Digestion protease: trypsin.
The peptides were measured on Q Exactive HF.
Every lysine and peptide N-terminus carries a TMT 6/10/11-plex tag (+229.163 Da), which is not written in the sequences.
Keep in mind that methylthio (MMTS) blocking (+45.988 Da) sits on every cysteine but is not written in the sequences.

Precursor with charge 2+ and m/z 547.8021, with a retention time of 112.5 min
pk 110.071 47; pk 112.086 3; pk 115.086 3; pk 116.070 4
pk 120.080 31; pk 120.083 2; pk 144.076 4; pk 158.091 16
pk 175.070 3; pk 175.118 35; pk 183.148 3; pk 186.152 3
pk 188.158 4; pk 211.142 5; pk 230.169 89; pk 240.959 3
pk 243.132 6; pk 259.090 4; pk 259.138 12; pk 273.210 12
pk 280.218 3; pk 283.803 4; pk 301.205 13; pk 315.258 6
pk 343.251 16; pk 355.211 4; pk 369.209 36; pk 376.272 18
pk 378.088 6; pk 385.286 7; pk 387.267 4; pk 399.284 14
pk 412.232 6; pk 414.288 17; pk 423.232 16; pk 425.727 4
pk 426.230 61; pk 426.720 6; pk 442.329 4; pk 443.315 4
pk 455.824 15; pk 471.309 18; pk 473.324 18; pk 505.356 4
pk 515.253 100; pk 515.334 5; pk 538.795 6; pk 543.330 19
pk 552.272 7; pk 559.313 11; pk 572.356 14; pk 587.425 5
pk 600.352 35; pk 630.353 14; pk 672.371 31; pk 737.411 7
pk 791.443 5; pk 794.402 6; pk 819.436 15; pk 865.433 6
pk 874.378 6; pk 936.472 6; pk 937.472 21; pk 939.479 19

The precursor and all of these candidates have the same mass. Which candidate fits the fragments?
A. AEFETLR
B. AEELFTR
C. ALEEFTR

Answer: C

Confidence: confident, 99%
Interpreted peaks: 112.086 is immonium R-NH3; 120.080 is immonium F; 158.091 is y1-NH3; 175.118 is y1; 230.169 is whole tag; 259.138 is y2-NH3; 273.210 is a1; 301.205 is b1; 414.288 is b2; 423.232 is y3; 515.334 is a3; 538.795 is precursor-H2O(2+); 543.330 is b3; 552.272 is y4; 672.371 is b4; 791.443 is a5; 794.402 is y6; 819.436 is b5